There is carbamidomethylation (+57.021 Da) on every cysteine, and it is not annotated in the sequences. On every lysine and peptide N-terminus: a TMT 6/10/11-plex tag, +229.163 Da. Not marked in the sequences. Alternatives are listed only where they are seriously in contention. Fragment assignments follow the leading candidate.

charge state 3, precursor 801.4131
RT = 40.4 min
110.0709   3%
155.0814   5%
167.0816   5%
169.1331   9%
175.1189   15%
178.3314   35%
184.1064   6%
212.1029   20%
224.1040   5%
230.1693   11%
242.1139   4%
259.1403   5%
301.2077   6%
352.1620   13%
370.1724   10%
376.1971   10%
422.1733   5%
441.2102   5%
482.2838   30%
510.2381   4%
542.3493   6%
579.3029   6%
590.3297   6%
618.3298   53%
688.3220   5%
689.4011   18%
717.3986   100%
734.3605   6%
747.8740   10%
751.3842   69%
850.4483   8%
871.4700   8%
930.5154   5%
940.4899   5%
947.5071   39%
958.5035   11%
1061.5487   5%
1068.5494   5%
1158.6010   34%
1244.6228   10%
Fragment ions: {"110.0709": "Imm-H", "155.0814": "int PG", "175.1189": "y1", "184.1064": "int PN-28", "212.1029": "int PN", "224.1040": "int PGS-18", "230.1693": "cleaved tag", "242.1139": "int PGS", "301.2077": "b1", "370.1724": "int PGSQ", "376.1971": "y7(2+)", "441.2102": "int PGSQA", "482.2838": "y4", "579.3029": "y5-18", "618.3298": "b4", "689.4011": "a5", "717.3986": "b5", "734.3605": "y7-17", "751.3842": "y7", "850.4483": "y8", "871.4700": "b7", "930.5154": "a8", "940.4899": "b8-18", "947.5071": "y9", "958.5035": "b8", "1061.5487": "y10", "1068.5494": "b9-18", "1158.6010": "y11", "1244.6228": "b11"}
Interpretation: ATSEVPGSQASPNPVPGDGLHR 0.99
PTMs: only the fixed ones
Precursor mass error: -0.6 ppm
Share of listed intensity explained: 83%
Backbone bonds with an ion: 12 of 21
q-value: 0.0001
Protein's organism: Homo sapiens
Precursor neutral mass: 2401.217 Da

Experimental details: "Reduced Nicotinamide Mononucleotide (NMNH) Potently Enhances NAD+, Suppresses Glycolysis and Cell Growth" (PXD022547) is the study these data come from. Biological source: Homo sapiens. Proteins were cut into peptides with trypsin. For these measurements the instrument was Orbitrap Fusion Lumos and fragmentation was done by HCD.